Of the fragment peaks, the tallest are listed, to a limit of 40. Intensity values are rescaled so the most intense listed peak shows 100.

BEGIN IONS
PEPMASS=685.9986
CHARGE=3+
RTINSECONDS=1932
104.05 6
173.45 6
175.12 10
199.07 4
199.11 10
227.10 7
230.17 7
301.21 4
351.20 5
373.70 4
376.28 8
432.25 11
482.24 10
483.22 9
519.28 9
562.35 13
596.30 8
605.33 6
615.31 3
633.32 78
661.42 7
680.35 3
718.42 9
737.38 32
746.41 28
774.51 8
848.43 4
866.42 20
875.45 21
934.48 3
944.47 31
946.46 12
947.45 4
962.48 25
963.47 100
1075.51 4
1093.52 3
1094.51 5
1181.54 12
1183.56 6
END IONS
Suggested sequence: (tmt)-AMSNIESMPEGFNMLR (99%)
Precursor mass error: -2.5 ppm | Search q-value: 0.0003 | Neutral mass: 2054.974 Da | Stretches of unproven order: F12-L15
Annotated peaks: M immonium (104.05), y1 (175.12), internal-PE-CO (199.11), internal-PE (227.10), cleaved tag (230.17), b1 (301.21), b2 (432.25), y8(2+) (482.24), b3 (519.28), a4 (605.33), b4-H2O (615.31), b4 (633.32), y5 (680.35), a5 (718.42), y6 (737.38), b5 (746.41), y7 (866.42), b6 (875.45), a7 (934.48), b7-H2O (944.47), b7 (962.48), y8 (963.47), b8-H2O (1075.51), b8 (1093.52), y9 (1094.51), y10 (1181.54)

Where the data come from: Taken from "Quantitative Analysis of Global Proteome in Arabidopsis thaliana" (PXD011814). The material is from Arabidopsis thaliana. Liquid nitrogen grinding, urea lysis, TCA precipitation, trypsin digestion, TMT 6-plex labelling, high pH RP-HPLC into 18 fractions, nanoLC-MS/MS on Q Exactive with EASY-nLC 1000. Experimental condition: material: seedling. The proteins underwent trypsin digestion. The peptide ions were fragmented by HCD; the mass spectrometer was Q Exactive.